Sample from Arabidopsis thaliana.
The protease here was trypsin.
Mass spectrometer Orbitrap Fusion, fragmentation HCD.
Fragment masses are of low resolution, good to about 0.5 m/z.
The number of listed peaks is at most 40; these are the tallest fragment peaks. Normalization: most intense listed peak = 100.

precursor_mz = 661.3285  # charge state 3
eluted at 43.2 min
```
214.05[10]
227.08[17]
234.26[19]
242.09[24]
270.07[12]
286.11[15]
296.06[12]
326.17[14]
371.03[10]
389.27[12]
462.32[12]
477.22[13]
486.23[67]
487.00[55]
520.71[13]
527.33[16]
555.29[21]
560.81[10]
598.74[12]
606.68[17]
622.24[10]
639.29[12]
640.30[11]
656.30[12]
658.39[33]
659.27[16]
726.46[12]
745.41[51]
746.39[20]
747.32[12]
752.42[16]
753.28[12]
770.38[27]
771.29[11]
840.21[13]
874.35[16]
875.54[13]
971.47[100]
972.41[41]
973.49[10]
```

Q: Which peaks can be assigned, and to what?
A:
  234.26 y2
  286.11 b3
  462.32 y4
  486.23 y9^2
  527.33 a6
  555.29 b6
  606.68 y12^2
  656.30 b7
  658.39 y6
  659.27 y6 13C
  745.41 y7
  746.39 y7 13C
  770.38 b8
  771.29 b8 13C
  874.35 y8
  971.47 y9
  972.41 y9 13C

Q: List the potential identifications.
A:
1. LGDPTATNPGSPESPVEVSK, probability 99%